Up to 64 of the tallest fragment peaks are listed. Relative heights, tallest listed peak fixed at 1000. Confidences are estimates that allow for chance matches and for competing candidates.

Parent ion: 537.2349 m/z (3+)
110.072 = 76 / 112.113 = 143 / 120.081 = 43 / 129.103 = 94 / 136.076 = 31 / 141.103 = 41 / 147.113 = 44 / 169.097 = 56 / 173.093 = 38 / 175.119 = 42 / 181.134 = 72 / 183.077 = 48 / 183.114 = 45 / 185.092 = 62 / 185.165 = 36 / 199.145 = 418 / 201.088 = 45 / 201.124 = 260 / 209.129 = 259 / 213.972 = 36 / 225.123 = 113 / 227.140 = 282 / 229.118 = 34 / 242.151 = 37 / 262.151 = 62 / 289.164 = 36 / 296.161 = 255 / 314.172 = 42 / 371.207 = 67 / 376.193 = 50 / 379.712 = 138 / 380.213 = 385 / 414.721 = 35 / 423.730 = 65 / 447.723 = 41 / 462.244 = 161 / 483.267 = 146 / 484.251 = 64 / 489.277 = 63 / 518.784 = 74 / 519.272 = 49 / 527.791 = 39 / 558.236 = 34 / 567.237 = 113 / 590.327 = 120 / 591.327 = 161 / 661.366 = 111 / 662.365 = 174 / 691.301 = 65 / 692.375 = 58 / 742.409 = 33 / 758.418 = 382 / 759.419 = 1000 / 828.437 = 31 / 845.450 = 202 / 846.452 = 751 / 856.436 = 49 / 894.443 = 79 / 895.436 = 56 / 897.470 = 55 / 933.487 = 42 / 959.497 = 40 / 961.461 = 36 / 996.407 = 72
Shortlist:
  DLTFHGEM[+31.9898]QTENR	very weak
Precursor neutral mass: 1608.683 Da
Peak annotations:
110.072 = 76 immonium H / 112.113 = 143 none / 120.081 = 43 immonium F / 129.103 = 94 none / 136.076 = 31 none / 141.103 = 41 none / 147.113 = 44 none / 169.097 = 56 none / 173.093 = 38 none / 175.119 = 42 y(1) / 181.134 = 72 none / 183.077 = 48 none / 183.114 = 45 none / 185.092 = 62 none / 185.165 = 36 none / 199.145 = 418 none / 201.088 = 45 none / 201.124 = 260 a(2) / 209.129 = 259 none / 213.972 = 36 none / 225.123 = 113 none / 227.140 = 282 none / 229.118 = 34 b(2) / 242.151 = 37 none / 262.151 = 62 none / 289.164 = 36 y(2) / 296.161 = 255 none / 314.172 = 42 none / 371.207 = 67 none / 376.193 = 50 none / 379.712 = 138 none / 380.213 = 385 none / 414.721 = 35 none / 423.730 = 65 none / 447.723 = 41 none / 462.244 = 161 none / 483.267 = 146 none / 484.251 = 64 none / 489.277 = 63 none / 518.784 = 74 none / 519.272 = 49 none / 527.791 = 39 none / 558.236 = 34 y(9)-H2O^2+ / 567.237 = 113 y(9)^2+ / 590.327 = 120 none / 591.327 = 161 none / 661.366 = 111 none / 662.365 = 174 none / 691.301 = 65 y(11)^2+ / 692.375 = 58 none / 742.409 = 33 none / 758.418 = 382 none / 759.419 = 1000 none / 828.437 = 31 none / 845.450 = 202 none / 846.452 = 751 none / 856.436 = 49 none / 894.443 = 79 none / 895.436 = 56 none / 897.470 = 55 none / 933.487 = 42 none / 959.497 = 40 none / 961.461 = 36 none / 996.407 = 72 y(8)

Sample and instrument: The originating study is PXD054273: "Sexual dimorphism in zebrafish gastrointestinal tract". Derived from Danio rerio. Experimental condition: material: gastrointestinal tract. The peptides come from proteins digested with trypsin. Which instrument and fragmentation? Q Exactive HF and HCD.